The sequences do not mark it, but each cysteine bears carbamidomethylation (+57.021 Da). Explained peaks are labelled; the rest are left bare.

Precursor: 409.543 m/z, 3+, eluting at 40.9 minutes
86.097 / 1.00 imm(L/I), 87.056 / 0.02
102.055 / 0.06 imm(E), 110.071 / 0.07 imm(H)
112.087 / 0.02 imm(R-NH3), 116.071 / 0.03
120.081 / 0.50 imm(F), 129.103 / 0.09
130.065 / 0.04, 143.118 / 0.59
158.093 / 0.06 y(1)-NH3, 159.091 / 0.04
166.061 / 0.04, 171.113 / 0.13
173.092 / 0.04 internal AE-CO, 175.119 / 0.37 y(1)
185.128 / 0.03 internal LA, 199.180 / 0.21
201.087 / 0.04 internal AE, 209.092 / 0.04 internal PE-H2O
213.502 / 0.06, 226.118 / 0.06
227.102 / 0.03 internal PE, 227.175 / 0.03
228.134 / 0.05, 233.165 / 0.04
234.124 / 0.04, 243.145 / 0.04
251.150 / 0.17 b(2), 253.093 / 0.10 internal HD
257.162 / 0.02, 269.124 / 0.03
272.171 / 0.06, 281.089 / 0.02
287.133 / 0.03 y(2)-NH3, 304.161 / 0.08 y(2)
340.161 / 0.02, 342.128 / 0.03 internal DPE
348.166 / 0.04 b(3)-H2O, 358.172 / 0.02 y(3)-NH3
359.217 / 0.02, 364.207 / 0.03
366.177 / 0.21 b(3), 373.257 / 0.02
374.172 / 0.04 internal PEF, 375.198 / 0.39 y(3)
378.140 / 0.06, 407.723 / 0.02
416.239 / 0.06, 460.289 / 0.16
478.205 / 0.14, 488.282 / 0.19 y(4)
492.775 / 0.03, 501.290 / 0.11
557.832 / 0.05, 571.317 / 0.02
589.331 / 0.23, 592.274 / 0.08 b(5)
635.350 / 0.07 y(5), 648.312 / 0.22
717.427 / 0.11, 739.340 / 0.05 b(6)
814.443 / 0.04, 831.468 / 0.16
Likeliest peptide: IHDPEFLAER
Match confidence: 99%
Next best: nothing close
Mods: none
Molecular formula: C55H83N15O17
Monoisotopic mass: 1225.6091 Da
Intensity explained: 55%
Bond coverage: 7 of 9
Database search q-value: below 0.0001
Protein match: Aspartate--tRNA ligase, cytoplasmic (DPMN_074193, A0A9D3YEV3)
Protein positions: 457-466
Taxon: Dreissena polymorpha
Measured neutral mass: 1225.607 Da

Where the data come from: The material is from Dreissena polymorpha. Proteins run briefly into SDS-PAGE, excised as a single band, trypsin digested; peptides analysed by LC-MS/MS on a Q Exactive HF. Digestion: trypsin.